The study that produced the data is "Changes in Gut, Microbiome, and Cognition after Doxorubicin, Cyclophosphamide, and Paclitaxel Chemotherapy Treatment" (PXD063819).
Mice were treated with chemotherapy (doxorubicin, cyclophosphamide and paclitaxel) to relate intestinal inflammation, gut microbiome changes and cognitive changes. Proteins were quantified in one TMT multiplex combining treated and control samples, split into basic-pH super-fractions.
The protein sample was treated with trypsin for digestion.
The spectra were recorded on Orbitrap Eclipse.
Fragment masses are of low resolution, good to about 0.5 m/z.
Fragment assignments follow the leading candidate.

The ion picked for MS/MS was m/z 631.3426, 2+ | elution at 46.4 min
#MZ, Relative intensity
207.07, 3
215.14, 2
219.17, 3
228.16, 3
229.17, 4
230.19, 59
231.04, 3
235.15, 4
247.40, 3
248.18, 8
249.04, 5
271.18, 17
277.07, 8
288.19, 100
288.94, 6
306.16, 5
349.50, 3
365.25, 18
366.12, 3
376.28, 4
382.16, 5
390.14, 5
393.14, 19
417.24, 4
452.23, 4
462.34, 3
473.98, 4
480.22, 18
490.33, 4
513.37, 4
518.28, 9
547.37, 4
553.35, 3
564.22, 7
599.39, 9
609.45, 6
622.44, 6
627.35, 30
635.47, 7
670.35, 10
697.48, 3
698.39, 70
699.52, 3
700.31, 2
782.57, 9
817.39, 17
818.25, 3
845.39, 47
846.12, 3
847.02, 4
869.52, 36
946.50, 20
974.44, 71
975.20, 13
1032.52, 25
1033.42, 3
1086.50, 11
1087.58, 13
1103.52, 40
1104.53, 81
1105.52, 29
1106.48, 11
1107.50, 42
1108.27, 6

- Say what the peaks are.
  288.19: y2 +LR, 417.24: y3 +E, 564.22: y4 +F, 635.47: y5 +A, 782.57: y6 +F, 869.52: y7 +S, 393.14: b1 +[TMT6plex]-Y, 480.22: b2 +S, 627.35: b3 +F, 698.39: b4 +A, 845.39: b5 +F, 974.44: b6 +E, 1087.58: b7 +L, 271.18: y2-NH3, 547.37: y4-NH3, 462.34: b2-H2O, 609.45: b3-H2O, 365.25: a1, 452.23: a2, 599.39: a3, 670.35: a4, 946.50: a6, 622.44: precursor-H2O++, 699.52: b4 13C

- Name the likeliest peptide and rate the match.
  [TMT6plex]-YSFAFELR (confidence 99%)

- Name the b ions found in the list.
  b1, b2, b3, b4, b5, b6 and b7.